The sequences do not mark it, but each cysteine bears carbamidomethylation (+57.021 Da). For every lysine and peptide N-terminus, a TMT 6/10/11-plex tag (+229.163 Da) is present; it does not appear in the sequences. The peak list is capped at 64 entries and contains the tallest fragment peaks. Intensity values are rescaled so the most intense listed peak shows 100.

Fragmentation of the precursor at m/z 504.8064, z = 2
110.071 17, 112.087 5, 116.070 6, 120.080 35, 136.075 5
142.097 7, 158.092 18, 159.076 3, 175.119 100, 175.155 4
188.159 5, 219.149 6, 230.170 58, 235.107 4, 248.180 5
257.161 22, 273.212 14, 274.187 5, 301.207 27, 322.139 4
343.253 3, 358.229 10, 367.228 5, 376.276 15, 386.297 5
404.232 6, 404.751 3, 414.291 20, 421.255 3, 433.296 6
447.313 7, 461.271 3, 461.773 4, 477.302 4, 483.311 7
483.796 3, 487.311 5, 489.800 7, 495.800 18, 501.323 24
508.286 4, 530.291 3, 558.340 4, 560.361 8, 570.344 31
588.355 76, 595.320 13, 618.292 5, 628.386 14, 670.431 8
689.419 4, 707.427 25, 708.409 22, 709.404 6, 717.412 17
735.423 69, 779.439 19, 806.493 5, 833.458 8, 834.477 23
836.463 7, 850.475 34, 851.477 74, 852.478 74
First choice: ALSSFVR
Certainty: firm, 99%
PTMs: only the fixed ones | Precursor mass error: +1.6 ppm | Cleavages seen: 6 of 6 | Stretches of unproven order: none
Explained peaks: 112.087 imm. R-NH3, 120.080 imm. F, 158.092 y1-NH3, 175.119 y1, 230.170 cleaved tag, 235.107 SF internal, 257.161 y2-NH3, 273.212 a1, 274.187 y2, 301.207 b1, 322.139 SSF internal, 386.297 a2, 404.232 y3-NH3, 414.291 b2, 421.255 y3, 483.311 b3-H2O, 495.800 p-H2O(2+), 501.323 b3, 508.286 y4, 560.361 a4, 570.344 b4-H2O, 588.355 b4, 595.320 y5, 707.427 a5, 708.409 y6, 717.412 b5-H2O, 735.423 b5

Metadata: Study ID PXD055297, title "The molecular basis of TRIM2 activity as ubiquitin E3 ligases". The study covers Homo sapiens and Mus musculus. Sample details: method: TMT isobaric labelling, high pH reversed-phase fractionation, nanoLC-MS/MS DDA; fraction: fraction 3. The protein sample was treated with trypsin for digestion. Fragmentation: HCD.